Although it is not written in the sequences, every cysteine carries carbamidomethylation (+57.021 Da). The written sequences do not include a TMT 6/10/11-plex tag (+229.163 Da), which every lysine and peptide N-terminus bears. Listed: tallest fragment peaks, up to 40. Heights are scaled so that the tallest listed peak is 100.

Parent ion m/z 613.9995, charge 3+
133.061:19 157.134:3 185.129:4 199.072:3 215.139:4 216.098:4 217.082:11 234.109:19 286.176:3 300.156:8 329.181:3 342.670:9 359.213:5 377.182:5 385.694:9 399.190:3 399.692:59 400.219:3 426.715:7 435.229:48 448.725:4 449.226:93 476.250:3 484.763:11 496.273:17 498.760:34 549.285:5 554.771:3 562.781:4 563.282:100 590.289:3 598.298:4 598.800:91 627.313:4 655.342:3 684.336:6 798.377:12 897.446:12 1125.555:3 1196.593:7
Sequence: EHMGNVVEALIALTN [0.99]
Modified residues: only the fixed ones | Chemical formula: C77[13C]4H135N20[15N]O25S | Calculated mass: 1838.9763 Da | Precursor error: +0.2 ppm | Explained intensity: 84% | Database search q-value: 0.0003 | Protein match: Huntingtin-interacting protein K (HYPK, Q9NX55) | Species: Homo sapiens | Measured neutral mass: 1838.977 Da | Order not fixed by the main ion series: I11-L13
Annotated peaks: y1 133.061; int(AL-CO) 157.134; int(AL) 185.129; int(LT) 215.139; y2-H2O 216.098; y2-NH3 217.082; y2 234.109; int(ALT) 286.176; int(VEA) 300.156; y3-H2O 329.181; b4++ 342.670; b1 359.213; b5++ 399.692; y4-H2O 400.219; b6++ 449.226; b2 496.273; b7++ 498.760; b8-NH3++ 554.771; b8++ 563.282; b9-NH3++ 590.289; b9++ 598.800; b3 627.313; b10++ 655.342; b4 684.336; b5 798.377; b6 897.446; b8 1125.555; b9 1196.593

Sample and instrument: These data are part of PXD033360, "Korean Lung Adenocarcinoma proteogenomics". The sample analysed here came from Homo sapiens. Sample conditions: material: lung tissue; clinical group: never-smoker lung adenocarcinoma without EGFR or ALK alteration; extract: tryptic peptides, high-pH reversed-phase fraction, global proteome; fraction: 14. Protease for the digest: trypsin. Instrument and fragmentation method: Q Exactive, HCD.